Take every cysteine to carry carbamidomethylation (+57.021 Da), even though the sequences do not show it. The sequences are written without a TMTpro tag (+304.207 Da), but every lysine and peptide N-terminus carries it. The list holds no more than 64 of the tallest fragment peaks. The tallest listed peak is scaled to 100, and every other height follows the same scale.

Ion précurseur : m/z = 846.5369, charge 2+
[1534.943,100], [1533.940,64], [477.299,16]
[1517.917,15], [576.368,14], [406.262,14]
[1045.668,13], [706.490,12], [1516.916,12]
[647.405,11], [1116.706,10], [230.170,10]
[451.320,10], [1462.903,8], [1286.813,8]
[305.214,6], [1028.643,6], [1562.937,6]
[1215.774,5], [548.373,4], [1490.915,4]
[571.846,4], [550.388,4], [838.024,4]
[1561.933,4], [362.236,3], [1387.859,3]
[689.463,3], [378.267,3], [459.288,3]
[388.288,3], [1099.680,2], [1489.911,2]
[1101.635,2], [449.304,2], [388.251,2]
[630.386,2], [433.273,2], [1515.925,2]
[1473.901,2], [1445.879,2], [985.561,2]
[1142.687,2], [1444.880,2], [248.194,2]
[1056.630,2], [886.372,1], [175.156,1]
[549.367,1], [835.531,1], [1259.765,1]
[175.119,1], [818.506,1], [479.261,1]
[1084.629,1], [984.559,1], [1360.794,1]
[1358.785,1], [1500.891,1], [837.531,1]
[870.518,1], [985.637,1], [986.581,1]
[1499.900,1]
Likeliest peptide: TAVAPIERVK
Conf.: almost certain
Mods: only the fixed ones
Elemental formula: C64[13C]14H136N16[15N]4O20
Monoisotopic mass: 1691.0591 Da
Precursor mass error: +0.1 ppm
Share of listed intensity explained: 37%
Neutral mass: 1691.059 Da
Assignments:
[1534.943,100] <n/a>, [1533.940,64] <n/a>, [477.299,16] <b2+>
[1517.917,15] <n/a>, [576.368,14] <b3+>, [406.262,14] <b1+>
[1045.668,13] <y6+>, [706.490,12] <y3+>, [1516.916,12] <n/a>
[647.405,11] <b4+>, [1116.706,10] <y7+>, [230.170,10] <n/a>
[451.320,10] <y1+>, [1462.903,8] <n/a>, [1286.813,8] <y9+>
[305.214,6] <cleaved tag>, [1028.643,6] <y6-NH3+>, [1562.937,6] <n/a>
[1215.774,5] <y8+>, [548.373,4] <a3+>, [1490.915,4] <n/a>
[571.846,4] <b8++>, [550.388,4] <y2+>, [838.024,4] <p-NH3++>
[1561.933,4] <n/a>, [362.236,3] <n/a>, [1387.859,3] <n/a>
[689.463,3] <y3-NH3+>, [378.267,3] <a1+>, [459.288,3] <b2-H2O+>
[388.288,3] <n/a>, [1099.680,2] <y7-NH3+>, [1489.911,2] <n/a>
[1101.635,2] <n/a>, [449.304,2] <a2+>, [388.251,2] <n/a>
[630.386,2] <n/a>, [433.273,2] <n/a>, [1515.925,2] <n/a>
[1473.901,2] <n/a>, [1445.879,2] <n/a>, [985.561,2] <n/a>
[1142.687,2] <b8+>, [1444.880,2] <n/a>, [248.194,2] <n/a>
[1056.630,2] <n/a>, [886.372,1] <n/a>, [175.156,1] <n/a>
[549.367,1] <n/a>, [835.531,1] <y4+>, [1259.765,1] <n/a>
[175.119,1] <n/a>, [818.506,1] <y4-NH3+>, [479.261,1] <n/a>
[1084.629,1] <n/a>, [984.559,1] <n/a>, [1360.794,1] <n/a>
[1358.785,1] <n/a>, [1500.891,1] <n/a>, [837.531,1] <p-H2O++>
[870.518,1] <n/a>, [985.637,1] <n/a>, [986.581,1] <b7+>
[1499.900,1] <n/a>

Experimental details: The origin of the sample is Rattus norvegicus. Cleaved with trypsin. The spectra come from Orbitrap Fusion, and fragmentation was by HCD.